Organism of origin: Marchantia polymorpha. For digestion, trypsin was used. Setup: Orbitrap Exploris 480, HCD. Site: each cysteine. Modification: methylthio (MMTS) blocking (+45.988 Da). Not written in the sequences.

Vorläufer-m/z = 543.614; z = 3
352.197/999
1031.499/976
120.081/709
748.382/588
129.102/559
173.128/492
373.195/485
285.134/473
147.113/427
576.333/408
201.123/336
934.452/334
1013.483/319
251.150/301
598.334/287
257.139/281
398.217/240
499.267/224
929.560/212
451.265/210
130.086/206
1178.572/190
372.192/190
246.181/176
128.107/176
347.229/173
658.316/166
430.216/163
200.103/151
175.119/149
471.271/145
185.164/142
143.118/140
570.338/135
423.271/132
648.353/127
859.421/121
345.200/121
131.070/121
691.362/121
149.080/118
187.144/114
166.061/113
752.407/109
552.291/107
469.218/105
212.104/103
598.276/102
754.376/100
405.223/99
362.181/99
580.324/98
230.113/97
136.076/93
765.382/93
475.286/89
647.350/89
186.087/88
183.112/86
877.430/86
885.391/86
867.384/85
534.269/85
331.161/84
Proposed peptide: VTIHFPGEGDTQTVK
Reliability: very strong, 99%
Runners-up: none close
PTMs: none; Chemical formula: C72H113N19O24; Calculated monoisotopic mass: 1627.8206 Da; Intensity explained: 73%; Bond coverage: 14 of 14; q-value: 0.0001; Measured neutral mass: 1627.820 Da; Residues the ladder does not order: none
Matched peaks: y1+ 147.11; y2+ 246.18; y3+ 347.23; y4+ 475.29; y5+ 576.33; y6+ 691.36; y7+ 748.38; y8+ 877.43; y9+ 934.45; y10+ 1031.50; y11+ 1178.57; y12++ 658.32; y14++ 765.38; b2+ 201.12; b4+ 451.27; b5+ 598.33; b7+ 752.41; y1-H2O+ 129.10; y1-NH3+ 130.09; y8-H2O+ 859.42; y10-H2O+ 1013.48; b2-H2O+ 183.11; b5-H2O+ 580.32; a2+ 173.13; a4+ 423.27; a5+ 570.34; int. TQ-H2O 212.10; int. TQ 230.11; int. IH 251.15; int. HF-CO 257.14; int. HF 285.13; int. TQT 331.16; int. TIH 352.20; int. IHF 398.22; int. TIHF 499.27; Imm-F 120.08